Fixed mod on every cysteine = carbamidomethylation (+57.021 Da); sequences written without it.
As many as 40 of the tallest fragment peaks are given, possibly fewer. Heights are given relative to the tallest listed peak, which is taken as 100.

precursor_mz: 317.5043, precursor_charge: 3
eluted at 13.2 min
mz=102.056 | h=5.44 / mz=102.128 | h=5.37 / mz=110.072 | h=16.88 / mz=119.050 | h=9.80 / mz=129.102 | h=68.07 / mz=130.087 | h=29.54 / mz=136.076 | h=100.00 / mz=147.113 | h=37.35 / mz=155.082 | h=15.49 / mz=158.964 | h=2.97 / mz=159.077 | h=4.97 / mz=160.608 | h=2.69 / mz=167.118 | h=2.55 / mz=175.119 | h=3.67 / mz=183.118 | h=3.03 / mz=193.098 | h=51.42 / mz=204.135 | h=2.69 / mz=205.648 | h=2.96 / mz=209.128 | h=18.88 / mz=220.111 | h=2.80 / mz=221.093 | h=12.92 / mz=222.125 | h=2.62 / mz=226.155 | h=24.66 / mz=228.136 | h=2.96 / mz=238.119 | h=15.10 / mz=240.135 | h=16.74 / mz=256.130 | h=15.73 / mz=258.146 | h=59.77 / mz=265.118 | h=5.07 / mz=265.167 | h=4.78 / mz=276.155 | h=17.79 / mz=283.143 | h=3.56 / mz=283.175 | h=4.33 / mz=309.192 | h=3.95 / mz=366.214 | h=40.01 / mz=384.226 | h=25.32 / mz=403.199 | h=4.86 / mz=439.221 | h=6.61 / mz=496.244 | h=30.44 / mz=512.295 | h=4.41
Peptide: KPGTAGYEK
Posterior probability: 0.99
Formula: C42H67N11O14
Calculated mass: 949.4869 Da
Matched intensity: 86%
Precursor neutral mass: 949.491 Da
Stretches of unproven order: K1-P2
Annotated peaks: 102.06: imm(E); 129.10: y1-H2O; 130.09: y1-NH3; 136.08: imm(Y); 147.11: y1; 155.08: int PG; 159.08: int GT; 193.10: int GY-CO; 209.13: b2-NH3; 220.11: y3++; 221.09: int GY; 226.16: b2; 228.14: b5++; 238.12: int PGT-H2O; 256.13: int PGT; 258.15: y2-H2O; 265.17: b3-H2O; 276.16: y2; 283.18: b3; 366.21: b4-H2O; 384.23: b4; 439.22: y3; 496.24: y4

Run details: Conditions of this sample: material: cell pellet. Proteolysis: trypsin. The measurements were made on Q Exactive.